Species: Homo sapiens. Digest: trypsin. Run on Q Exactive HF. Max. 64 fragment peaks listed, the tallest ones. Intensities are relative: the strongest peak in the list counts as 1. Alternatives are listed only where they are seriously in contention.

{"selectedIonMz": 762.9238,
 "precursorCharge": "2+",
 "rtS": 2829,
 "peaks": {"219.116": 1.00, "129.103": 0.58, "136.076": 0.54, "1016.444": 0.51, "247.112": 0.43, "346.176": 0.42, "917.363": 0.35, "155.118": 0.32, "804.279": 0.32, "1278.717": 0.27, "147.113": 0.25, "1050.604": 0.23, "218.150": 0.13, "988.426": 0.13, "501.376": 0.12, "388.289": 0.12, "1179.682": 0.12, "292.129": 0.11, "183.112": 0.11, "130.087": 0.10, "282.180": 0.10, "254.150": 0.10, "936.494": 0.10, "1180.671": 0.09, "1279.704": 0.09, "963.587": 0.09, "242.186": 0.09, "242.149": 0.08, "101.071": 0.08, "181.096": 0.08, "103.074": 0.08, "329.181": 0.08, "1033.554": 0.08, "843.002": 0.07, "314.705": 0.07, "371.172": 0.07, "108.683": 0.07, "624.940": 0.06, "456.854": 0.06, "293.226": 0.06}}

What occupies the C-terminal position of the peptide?
That is lysine (K).

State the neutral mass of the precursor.
1523.833 Da [(m/z − 1.00728) × 2].

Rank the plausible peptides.
M[Oxidation]VVESAYEVIKLK (99%)

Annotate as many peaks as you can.
129.103 y1-H2O, 130.087 y1-NH3, 136.076 immonium Y, 147.113 y1, 183.112 b2-CH4SO, 219.116 a2, 242.186 y2-H2O, 247.112 b2, 282.180 b3-CH4SO, 346.176 b3, 388.289 y3, 501.376 y4, 963.587 y8, 1050.604 y9, 1179.682 y10, 1278.717 y11

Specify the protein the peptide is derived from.
L-lactate dehydrogenase B chain (LDHB, P07195), residues 234 to 246.

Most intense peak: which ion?
You are looking at a2 at m/z 219.116, which corresponds to the first 2 residues (MV), charge 1+, minus CO.